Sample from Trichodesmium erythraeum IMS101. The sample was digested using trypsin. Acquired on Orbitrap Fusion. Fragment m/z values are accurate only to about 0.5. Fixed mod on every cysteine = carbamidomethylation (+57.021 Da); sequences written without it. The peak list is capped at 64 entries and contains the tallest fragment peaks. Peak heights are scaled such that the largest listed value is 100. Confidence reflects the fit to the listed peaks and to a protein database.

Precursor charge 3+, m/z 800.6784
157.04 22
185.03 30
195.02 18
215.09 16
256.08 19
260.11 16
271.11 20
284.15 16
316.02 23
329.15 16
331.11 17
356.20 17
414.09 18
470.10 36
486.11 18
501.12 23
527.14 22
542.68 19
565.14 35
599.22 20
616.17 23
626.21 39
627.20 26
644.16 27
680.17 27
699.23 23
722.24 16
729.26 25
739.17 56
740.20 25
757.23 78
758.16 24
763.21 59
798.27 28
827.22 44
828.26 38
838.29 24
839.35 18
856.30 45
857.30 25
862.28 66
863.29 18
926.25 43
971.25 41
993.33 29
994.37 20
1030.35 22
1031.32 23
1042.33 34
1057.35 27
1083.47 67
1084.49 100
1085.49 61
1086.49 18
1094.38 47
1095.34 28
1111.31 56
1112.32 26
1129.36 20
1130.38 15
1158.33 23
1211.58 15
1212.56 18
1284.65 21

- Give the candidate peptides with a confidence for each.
  #1 GHDCSSIVDASLTMVM(ox)DGDM(ox)VK | very strong

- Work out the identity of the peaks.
  b2 at 195.02, y7 2+ at 414.09, b4 at 470.10, b9 2+ at 486.11, y5 at 565.14, a6 at 616.17, b6 at 644.16, y6 at 680.17, b7-H2O at 739.17, b7-H2O M+1 at 740.20, b7 at 757.23, b7 M+1 at 758.16, y7 at 827.22, b8-H2O at 838.29, b8 at 856.30, b8 M+1 at 857.30, y8 at 926.25, b9 at 971.25, b10 at 1042.33, y9 at 1057.35, b11-H2O at 1111.31, b11-H2O M+1 at 1112.32, b11 at 1129.36, b11 M+1 at 1130.38, y10 at 1158.33

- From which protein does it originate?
  Glyceraldehyde-3-phosphate dehydrogenase (Tery_4030, Q10XH6), residues 290 to 311.